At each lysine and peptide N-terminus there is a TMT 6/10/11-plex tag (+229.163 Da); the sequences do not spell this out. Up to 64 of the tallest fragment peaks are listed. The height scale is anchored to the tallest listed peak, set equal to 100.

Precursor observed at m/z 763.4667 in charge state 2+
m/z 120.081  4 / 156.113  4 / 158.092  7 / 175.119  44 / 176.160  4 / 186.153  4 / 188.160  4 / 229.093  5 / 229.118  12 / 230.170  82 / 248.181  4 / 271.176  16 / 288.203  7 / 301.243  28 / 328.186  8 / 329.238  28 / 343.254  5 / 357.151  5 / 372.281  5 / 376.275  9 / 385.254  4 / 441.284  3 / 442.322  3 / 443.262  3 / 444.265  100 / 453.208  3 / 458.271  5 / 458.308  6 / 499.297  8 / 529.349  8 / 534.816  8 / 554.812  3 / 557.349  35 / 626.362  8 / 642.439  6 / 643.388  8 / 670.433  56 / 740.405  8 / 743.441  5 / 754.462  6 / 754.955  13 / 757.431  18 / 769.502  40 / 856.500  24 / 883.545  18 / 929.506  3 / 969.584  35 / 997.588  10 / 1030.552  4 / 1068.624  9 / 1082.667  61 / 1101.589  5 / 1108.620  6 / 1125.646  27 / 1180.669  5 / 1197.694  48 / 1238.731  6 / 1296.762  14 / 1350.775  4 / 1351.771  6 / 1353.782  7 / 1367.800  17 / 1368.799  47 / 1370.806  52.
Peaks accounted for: {"y1": 175.119, "y2": 288.203, "y4": 458.308, "y5": 529.349, "y6": 643.388, "y7": 757.431, "y8": 856.500, "y9": 969.584, "y10": 1082.667, "y11": 1197.694, "b1": 329.238, "b2": 444.265, "b3": 557.349, "b4": 670.433, "b5": 769.502, "b6": 883.545, "b7": 997.588, "b8": 1068.624, "b9": 1125.646, "b10": 1238.731, "y1-17": 158.092, "y2-17": 271.176, "y4-17": 441.284, "y6-17": 626.362, "y7-17": 740.405, "y11-17": 1180.669, "b9-17": 1108.620, "a1": 301.243, "a4": 642.439, "prec-18^2": 754.462, "prec-17^2": 754.955, "internal NN": 229.093, "internal DI": 229.118, "internal NNAG": 357.151, "cleaved tag": 230.170}
Likeliest peptide: VDILVNNAGILR
Confidence in the match: near certain, 99%
Molecular formula: C65[13C]4H121N18[15N]O19 | Calculated mass: 1524.9191 Da | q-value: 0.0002 | From protein: Peroxisomal multifunctional enzyme type 2 (Mfe2, Q9VXJ0)

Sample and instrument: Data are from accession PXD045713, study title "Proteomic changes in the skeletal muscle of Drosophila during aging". Species: Drosophila melanogaster. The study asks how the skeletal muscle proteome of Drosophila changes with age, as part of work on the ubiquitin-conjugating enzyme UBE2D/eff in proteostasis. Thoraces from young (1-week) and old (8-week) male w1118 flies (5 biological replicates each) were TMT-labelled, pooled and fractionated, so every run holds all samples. Experimental condition: run type: fraction series; strain: w1118; material: thorax (skeletal muscle), male; mixed conditions: age 1 week and 8 weeks; fraction: 10. Proteolysis: trypsin. The fragmentation method was HCD, and the measurements were made on Orbitrap Fusion.